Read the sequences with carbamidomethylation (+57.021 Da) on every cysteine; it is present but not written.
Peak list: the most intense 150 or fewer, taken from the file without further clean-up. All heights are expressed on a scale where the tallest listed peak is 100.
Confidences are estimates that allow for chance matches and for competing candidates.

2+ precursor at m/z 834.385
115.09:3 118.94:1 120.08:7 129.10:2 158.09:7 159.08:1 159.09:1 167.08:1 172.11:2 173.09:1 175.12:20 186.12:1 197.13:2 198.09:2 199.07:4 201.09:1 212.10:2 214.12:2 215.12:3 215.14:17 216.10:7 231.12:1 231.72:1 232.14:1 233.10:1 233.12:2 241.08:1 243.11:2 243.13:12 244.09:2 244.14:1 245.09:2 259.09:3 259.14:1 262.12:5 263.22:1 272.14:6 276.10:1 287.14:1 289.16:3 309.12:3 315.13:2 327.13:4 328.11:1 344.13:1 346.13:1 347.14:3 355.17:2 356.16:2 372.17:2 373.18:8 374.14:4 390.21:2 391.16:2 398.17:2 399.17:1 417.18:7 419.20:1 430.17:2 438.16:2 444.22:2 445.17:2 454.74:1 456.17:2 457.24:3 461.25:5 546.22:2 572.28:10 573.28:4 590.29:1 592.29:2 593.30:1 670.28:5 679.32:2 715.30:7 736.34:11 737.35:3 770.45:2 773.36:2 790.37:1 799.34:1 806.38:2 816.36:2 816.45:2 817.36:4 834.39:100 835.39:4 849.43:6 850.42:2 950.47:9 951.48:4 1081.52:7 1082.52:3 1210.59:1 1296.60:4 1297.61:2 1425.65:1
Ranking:
* LEESQMTLGSMATNR (90%)
Calculated monoisotopic mass: 1666.7655 Da
Protein: Dynein gamma chain, flagellar outer arm (ODA2, Q39575)
Residues: 1425-1439
Protein's organism: Chlamydomonas reinhardtii
Neutral mass: 1666.755 Da
Order not shown by the fragments: L1-E2, S4-Q5
Fragment annotation: 158.09: y1-NH3, 173.09: int AT, 175.12: y1, 198.09: int SQ-H2O, 215.14: a2, 216.10: int SQ, 233.10: int MT, 241.08: int EE-H2O, 243.13: b2, 244.14: b2 isotope, 259.09: int EE, 272.14: y2-NH3, 276.10: int GSM, 287.14: int ATN, 289.16: y2, 347.14: int SQM, 372.17: b3, 373.18: y3-NH3, 390.21: y3, 444.22: y4-NH3, 461.25: y4, 592.29: y5, 679.32: y6, 736.34: y7, 737.35: y7 isotope, 834.39: parent^2+, 849.43: y8, 850.42: y8 isotope, 950.47: y9, 951.48: y9 isotope, 1081.52: y10, 1082.52: y10 isotope, 1296.60: y12, 1297.61: y12 isotope, 1425.65: y13

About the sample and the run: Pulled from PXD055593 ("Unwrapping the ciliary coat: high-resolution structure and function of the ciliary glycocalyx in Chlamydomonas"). The sample was sourced from Chlamydomonas reinhardtii. Isolated cilia lysed in Tris/SDS buffer with sonication, 60 µg protein digested with trypsin and desalted; nano-LC on a 50 cm C18 column, Q Exactive HF, in-source collision-induced dissociation MS/MS for N-glycopeptide identification. Proteins were proteolysed with trypsin. Instrument used: Q Exactive HF. Fragmentation used: HCD.